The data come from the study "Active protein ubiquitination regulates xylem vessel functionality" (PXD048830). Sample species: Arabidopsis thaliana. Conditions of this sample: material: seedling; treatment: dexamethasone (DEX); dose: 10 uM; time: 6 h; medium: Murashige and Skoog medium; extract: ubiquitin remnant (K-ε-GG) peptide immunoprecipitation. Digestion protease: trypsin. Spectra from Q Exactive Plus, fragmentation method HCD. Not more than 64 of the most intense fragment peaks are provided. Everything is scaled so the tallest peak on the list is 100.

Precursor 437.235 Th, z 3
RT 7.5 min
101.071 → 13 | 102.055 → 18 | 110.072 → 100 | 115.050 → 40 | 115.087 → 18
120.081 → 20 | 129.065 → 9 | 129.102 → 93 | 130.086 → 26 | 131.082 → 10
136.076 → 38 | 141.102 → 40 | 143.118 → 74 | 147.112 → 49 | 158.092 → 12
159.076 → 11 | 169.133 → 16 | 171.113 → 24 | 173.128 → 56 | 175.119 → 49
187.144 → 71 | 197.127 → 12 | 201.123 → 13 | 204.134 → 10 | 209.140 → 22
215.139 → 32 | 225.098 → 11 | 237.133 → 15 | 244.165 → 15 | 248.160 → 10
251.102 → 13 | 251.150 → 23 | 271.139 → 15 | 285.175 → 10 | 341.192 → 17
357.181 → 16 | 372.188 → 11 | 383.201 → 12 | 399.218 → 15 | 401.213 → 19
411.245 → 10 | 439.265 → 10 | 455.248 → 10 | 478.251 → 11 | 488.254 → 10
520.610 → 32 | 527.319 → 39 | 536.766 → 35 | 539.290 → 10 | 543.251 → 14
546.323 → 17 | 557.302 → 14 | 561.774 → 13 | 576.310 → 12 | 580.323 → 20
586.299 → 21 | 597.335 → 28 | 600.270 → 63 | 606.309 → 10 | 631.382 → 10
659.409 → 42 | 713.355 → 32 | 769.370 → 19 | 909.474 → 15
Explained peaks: 110.072 = H immonium, 129.102 = y1-H2O, 130.086 = y1-NH3, 131.082 = a2, 147.112 = y1, 159.076 = b2, 204.134 = y2, 341.192 = y3, 357.181 = y7²⁺, 383.201 = b3-H2O, 401.213 = b3, 439.265 = int K[GG]PV, 543.251 = y5, 576.310 = y10²⁺, 597.335 = b5, 600.270 = y6, 713.355 = y7, 909.474 = y9
Best candidate: ASK[GG]PVLGSDHGK - 0.99
Modified residues: a diglycine remnant of ubiquitin on K3; Monoisotopic mass: 1308.6786 Da; Bond coverage: 8 of 11; Measured neutral mass: 1308.683 Da